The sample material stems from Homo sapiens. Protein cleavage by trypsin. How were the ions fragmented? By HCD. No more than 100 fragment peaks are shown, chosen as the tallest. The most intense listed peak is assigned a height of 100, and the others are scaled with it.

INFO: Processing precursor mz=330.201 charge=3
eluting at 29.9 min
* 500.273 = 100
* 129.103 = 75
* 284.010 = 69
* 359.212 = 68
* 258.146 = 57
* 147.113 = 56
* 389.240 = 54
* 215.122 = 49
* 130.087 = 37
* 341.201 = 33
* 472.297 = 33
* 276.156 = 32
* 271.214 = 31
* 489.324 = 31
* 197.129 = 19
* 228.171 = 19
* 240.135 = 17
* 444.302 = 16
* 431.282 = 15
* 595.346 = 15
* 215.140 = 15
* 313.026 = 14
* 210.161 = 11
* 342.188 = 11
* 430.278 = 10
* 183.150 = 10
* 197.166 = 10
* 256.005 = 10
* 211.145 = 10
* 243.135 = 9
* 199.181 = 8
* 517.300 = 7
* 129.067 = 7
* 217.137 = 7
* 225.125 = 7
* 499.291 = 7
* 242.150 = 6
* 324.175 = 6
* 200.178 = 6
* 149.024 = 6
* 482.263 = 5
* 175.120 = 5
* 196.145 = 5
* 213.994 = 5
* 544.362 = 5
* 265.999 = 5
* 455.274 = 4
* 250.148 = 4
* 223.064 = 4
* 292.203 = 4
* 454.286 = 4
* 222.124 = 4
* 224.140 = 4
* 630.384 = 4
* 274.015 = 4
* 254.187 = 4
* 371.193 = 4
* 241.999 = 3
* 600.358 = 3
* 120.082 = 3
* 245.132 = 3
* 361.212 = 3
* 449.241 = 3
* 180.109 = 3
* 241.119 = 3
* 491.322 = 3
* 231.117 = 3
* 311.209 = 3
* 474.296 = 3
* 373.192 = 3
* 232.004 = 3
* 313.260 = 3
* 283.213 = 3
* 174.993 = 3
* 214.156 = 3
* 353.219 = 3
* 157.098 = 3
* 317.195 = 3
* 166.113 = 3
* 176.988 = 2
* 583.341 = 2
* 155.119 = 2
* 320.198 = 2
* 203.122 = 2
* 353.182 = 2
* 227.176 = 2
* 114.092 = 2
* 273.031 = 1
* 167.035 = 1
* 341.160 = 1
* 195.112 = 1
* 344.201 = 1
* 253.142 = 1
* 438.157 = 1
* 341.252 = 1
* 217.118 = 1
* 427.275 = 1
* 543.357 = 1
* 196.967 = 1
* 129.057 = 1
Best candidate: KVMLQLEK
P(correct): 99%
Alternatives: -
Mods: none
Molecular formula: C44H81N11O12S
Calculated monoisotopic mass: 987.5787 Da
Intensity explained: 61%
Bonds covered: 6 of 7
Measured neutral mass: 987.581 Da
Peak annotations: y1 147.113 | y2 276.156 | y3 389.240 | y4 517.300 | y5 630.384 | b2 228.171 | b3 359.212 | b3²⁺ 180.109 | b4 472.297 | b5 600.358 | y1-H2O 129.103 | y1-NH3 130.087 | y2-H2O 258.146 | y4-H2O 499.291 | y4-NH3 500.273 | y4-H2O²⁺ 250.148 | b2-H2O 210.161 | b2-NH3 211.145 | b3-H2O 341.201 | b3-NH3 342.188 | b4-H2O 454.286 | b4-NH3 455.274 | a2 200.178 | a4 444.302 | int. VM-CO 203.122 | int. LQ-CO 214.156 | int. LE-CO 215.140 | int. ML-CO 217.137 | int. LE-H2O 225.125 | int. VM 231.117 | int. LQ 242.150 | int. LE 243.135 | int. ML 245.132 | int. VML 344.201 | int. QLE-H2O 353.182 | int. QLE 371.193 | int. MLQ 373.192